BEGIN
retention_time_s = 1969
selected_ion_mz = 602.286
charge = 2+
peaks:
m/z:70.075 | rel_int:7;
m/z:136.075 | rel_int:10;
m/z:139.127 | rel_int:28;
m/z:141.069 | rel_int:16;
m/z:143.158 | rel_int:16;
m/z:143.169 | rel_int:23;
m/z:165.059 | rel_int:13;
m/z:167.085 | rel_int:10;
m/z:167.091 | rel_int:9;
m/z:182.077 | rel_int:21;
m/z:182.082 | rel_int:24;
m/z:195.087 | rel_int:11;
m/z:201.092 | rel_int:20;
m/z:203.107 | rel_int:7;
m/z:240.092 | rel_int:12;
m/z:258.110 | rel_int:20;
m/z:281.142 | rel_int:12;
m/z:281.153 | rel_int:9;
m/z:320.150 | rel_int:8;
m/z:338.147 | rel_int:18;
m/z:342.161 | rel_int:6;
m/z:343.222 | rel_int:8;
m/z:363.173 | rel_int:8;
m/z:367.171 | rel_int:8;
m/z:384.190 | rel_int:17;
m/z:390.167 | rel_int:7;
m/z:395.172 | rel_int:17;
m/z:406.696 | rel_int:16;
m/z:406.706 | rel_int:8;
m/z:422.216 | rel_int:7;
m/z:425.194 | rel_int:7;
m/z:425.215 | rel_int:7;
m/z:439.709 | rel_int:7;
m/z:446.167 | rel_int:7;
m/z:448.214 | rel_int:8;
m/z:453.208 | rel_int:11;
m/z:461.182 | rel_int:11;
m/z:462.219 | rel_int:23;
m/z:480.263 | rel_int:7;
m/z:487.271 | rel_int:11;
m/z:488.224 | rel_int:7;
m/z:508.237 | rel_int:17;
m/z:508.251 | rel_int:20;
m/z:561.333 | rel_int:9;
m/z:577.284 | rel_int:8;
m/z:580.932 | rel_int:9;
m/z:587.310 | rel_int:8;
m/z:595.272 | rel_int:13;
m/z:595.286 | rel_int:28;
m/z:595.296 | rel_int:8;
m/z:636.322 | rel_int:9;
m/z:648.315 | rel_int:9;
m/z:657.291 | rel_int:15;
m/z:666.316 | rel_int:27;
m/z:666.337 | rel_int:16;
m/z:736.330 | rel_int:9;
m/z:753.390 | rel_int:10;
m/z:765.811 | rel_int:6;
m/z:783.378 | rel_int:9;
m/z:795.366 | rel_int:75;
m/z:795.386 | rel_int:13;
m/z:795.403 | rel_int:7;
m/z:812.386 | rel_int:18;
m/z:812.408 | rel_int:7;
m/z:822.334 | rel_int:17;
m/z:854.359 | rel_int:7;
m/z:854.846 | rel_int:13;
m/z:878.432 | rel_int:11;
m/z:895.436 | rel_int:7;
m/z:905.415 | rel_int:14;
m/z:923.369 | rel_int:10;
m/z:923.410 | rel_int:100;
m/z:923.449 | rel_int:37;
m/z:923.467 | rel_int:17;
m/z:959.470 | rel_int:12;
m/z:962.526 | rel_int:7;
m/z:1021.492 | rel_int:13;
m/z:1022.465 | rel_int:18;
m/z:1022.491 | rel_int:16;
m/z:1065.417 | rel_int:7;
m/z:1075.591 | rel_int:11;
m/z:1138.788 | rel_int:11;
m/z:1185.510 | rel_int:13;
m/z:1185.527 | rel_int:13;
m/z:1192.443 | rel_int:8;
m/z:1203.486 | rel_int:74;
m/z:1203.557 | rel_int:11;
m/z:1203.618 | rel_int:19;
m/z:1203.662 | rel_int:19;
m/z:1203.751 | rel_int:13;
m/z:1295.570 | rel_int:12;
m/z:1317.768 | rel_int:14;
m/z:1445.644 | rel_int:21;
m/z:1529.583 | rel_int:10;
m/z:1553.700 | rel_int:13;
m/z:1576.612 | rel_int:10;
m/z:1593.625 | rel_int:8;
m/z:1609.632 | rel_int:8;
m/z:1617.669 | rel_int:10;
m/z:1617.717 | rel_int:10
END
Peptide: AEHGLSAEQVY
Assignment confidence: 0.99
Elemental formula: C52H78N14O19; Calculated mass: 1202.5568 Da; Share of listed intensity explained: 29%; Bond coverage: 8 of 10; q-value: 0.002; Precursor neutral mass: 1202.557 Da; Order taken from the database: A1-H3
Explained peaks: 182.082 is y1, 281.153 is y2, 338.147 is b3, 395.172 is b4, 508.251 is b5, 595.286 is b6, 666.316 is b7, 795.366 is b8, 923.410 is b9, 462.219 is b9²⁺, 1022.491 is b10, 577.284 is b6-H2O, 648.315 is b7-H2O, 905.415 is b9-H2O, 453.208 is b9-H2O²⁺, 367.171 is a4, 895.436 is a9, 136.075 is imm Y

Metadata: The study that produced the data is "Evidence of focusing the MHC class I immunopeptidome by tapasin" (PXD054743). Sample from Homo sapiens. The study asks whether the peptide-editing chaperone tapasin focuses the MHC class I peptide repertoire toward high-affinity ligands. MHC class I peptides were eluted from 721.220 cells engineered to express tapasin and one of three closely related allomorphs: HLA-B*44:02 (tapasin dependent), HLA-B*44:05 (tapasin independent) or HLA-B*44:05 W147A (tapasin dependent). The peptides of each line were fractionated into pools and analysed by mass spectrometry. Recorded for this sample: strain: LCL 721.220; material: B-lymphoblast cell line; genotype: HLA-B*44:02 with tapasin; extract: MHC class I immunoaffinity purified peptides, acid eluted; fraction: 1. The experiment did not involve protease digestion of the sample. The experiment used TripleTOF 5600 as its mass spectrometer.